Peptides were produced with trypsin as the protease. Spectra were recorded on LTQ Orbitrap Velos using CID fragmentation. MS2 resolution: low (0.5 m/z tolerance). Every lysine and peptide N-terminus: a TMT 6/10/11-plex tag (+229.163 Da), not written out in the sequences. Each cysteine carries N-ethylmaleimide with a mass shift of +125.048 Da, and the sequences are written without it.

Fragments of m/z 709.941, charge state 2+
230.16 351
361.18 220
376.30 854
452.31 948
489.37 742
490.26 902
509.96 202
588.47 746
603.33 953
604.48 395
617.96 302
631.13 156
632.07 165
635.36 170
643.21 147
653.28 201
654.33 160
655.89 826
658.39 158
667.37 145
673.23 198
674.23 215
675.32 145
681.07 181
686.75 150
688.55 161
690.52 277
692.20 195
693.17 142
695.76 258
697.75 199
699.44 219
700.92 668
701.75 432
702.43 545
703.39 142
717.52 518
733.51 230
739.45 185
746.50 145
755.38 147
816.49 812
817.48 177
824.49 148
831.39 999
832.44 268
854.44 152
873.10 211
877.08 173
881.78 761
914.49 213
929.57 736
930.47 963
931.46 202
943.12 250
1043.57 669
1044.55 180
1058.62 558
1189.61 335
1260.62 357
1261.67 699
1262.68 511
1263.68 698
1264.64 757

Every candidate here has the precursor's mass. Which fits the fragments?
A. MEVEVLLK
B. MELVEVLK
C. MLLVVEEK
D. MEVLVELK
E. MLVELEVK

Choice B, MELVEVLK. Compare the matched b and y ions: 10 for A, 14 for B, 8 for C, 11 for D and 7 for E.

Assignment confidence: almost certain
What each peak is:
b1	361.18
y1	376.30
y2	489.37
b2	490.26
y3	588.47
b3	603.33
b3 isotope	604.48
y4-H2O	699.44
parent-H2O^2+	700.92
b4	702.43
b4 isotope	703.39
y4	717.52
y5	816.49
y5 isotope	817.48
b5	831.39
b5 isotope	832.44
y6	929.57
b6	930.47
b6 isotope	931.46
b7	1043.57
b7 isotope	1044.55
y7	1058.62